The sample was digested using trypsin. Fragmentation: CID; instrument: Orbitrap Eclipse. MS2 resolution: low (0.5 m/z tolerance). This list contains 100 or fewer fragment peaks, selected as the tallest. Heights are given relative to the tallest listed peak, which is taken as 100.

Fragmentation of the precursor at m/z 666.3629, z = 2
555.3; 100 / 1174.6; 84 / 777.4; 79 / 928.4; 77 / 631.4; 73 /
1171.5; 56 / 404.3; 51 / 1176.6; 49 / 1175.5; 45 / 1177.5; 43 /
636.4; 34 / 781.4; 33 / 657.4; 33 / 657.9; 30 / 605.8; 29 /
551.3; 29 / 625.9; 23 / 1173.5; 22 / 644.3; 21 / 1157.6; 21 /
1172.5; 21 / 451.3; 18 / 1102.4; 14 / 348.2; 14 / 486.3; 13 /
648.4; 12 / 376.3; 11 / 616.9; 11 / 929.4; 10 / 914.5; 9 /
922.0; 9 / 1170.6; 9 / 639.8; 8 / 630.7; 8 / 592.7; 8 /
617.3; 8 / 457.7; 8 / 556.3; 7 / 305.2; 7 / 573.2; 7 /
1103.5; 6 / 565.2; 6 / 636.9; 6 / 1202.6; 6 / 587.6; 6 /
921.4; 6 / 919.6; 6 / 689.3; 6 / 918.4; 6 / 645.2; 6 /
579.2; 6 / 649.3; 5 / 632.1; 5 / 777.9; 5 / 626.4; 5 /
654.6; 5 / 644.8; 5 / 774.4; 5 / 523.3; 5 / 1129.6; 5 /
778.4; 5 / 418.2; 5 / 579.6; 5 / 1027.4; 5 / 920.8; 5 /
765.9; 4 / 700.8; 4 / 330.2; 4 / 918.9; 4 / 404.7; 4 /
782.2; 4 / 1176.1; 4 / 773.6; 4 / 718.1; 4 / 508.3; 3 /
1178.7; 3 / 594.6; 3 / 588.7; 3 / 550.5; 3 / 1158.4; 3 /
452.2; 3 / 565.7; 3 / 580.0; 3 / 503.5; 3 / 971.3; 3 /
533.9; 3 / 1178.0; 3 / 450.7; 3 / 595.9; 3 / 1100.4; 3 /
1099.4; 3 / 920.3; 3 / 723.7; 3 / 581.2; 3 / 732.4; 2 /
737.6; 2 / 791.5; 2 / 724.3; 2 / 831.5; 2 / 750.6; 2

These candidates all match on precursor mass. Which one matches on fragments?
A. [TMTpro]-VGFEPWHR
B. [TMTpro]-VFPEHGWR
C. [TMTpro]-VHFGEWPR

B = [TMTpro]-VFPEHGWR.

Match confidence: 99%
Fragment annotation: y4 = 555.3, b4 = 777.4, y7 = 928.4, b1 = 404.3, y6 = 781.4, precursor-H2O++ = 657.4, b2 = 551.3, b7 = 1157.6, b6++ = 486.3, b3 = 648.4, a1 = 376.3, y7 13C = 929.4, b5 = 914.5, y4 13C = 556.3, b3 13C = 649.3, a2 = 523.3, a7 = 1129.6, y3 = 418.2, y6 13C = 782.2, b7 13C = 1158.4